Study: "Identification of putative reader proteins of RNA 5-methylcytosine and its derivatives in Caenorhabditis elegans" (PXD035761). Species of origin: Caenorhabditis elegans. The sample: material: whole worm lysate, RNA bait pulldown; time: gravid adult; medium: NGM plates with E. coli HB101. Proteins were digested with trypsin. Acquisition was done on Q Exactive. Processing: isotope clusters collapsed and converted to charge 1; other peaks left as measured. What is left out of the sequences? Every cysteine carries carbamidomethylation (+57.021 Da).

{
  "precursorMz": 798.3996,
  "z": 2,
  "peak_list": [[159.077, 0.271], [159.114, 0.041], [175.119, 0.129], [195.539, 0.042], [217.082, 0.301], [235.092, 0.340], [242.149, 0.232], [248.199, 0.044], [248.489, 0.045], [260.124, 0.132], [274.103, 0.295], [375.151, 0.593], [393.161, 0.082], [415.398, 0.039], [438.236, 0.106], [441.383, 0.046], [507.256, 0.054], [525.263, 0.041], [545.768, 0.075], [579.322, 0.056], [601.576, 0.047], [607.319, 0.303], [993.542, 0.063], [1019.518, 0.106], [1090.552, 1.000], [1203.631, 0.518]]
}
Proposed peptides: {"LQVEHPVSEAITGTD": "90%"}
PTMs: none
Share of listed intensity explained: 85%
From protein: Methylcrotonoyl-CoA carboxylase subunit alpha, mitochondrial (mccc-1, O45430)
Taxon: Caenorhabditis elegans
Observed mass: 1594.785 Da
Termini: one end was not made by the enzyme
Residues whose order the peaks leave open: L1-Q2, V3-H5, P6-E9, T12-G13, T14-D15
Identified fragments:
- 159.077: int. TG
- 217.082: y2-H2O
- 235.092: y2
- 242.149: b2
- 260.124: int. TGT
- 274.103: y3-H2O
- 375.151: y4-H2O
- 393.161: y4
- 579.322: a5
- 607.319: b5
- 1019.518: b9
- 1090.552: b10
- 1203.631: b11